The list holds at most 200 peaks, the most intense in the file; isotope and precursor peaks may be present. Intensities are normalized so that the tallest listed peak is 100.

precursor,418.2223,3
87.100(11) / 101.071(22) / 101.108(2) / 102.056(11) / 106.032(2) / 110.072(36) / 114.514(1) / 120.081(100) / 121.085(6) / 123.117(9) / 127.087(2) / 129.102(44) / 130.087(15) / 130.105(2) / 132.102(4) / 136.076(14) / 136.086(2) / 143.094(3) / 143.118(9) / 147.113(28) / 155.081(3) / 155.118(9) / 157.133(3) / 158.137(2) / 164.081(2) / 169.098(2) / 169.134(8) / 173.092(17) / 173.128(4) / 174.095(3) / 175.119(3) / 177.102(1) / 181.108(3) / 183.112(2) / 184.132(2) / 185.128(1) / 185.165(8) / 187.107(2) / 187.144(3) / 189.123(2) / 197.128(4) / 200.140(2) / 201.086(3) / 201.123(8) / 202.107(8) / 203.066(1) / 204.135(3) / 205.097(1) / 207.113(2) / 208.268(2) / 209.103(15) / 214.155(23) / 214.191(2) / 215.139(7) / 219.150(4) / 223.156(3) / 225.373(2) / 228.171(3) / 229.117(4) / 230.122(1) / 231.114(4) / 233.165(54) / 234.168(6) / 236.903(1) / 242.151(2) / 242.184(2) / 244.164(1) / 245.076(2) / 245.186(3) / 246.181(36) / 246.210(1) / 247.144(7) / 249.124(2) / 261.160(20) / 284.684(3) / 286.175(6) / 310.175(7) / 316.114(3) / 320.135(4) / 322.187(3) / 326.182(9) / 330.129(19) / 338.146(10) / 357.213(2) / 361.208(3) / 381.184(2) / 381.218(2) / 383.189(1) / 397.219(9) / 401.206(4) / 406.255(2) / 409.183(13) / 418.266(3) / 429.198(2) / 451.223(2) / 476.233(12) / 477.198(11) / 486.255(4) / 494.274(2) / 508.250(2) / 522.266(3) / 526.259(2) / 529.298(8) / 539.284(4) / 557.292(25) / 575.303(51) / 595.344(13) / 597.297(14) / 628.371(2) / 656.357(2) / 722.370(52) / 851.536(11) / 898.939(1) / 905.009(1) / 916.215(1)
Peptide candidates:
  KLDEAVAEAHLG: 0.90
Molecular formula: C54H89N15O19 | Theoretical neutral mass: 1251.6459 Da | Precursor mass error: -0.7 ppm | Bond coverage: 9 of 11
Ion assignments:
mz,ion
110.072,Imm-H
557.292,b5
597.297,y6
102.056,Imm-E
397.219,y4
326.182,y3
529.298,a5
539.284,b5-H2O
486.255,b4
101.108,a1
214.191,a2
526.259,y5
189.123,y2
357.213,b3
508.250,y5-H2O
242.184,b2
656.357,b6

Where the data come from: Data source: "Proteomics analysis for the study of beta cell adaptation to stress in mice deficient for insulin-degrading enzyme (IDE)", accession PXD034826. The material is from Mus musculus. Recorded for this sample: strain: NOD; material: pancreatic islets. Digestion protease: trypsin. The experiment used timsTOF as its mass spectrometer. Multiply charged fragments may be listed at their singly charged m/z, since the data were charge-deconvoluted.